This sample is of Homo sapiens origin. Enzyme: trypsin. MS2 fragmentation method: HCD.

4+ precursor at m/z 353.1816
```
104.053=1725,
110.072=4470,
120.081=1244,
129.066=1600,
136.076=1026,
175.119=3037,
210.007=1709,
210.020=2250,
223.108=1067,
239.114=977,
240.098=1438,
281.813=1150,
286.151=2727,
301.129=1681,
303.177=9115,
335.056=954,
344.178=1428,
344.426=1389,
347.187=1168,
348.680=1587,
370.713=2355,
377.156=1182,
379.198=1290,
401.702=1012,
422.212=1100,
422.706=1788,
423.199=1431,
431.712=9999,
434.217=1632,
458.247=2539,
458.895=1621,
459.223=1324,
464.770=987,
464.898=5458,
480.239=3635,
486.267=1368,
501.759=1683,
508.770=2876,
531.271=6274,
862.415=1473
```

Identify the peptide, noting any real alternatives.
{"QQHTLRDPMQR": 0.99}

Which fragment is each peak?
y(1)	175.119
y(2)	303.177
y(3)	434.217
y(4)	531.271
y(6)++	401.702
y(7)++	458.247
y(8)++	508.770
y(2)-NH3	286.151
b(2)-H2O	239.114
b(2)-NH3	240.098
b(3)-NH3	377.156
b(7)-NH3	862.415
b(7)-NH3++	431.712
b(8)-NH3++	480.239
precursor-H2O++++	348.680
internal-TLRD	486.267
imm(M)	104.053
imm(H)	110.072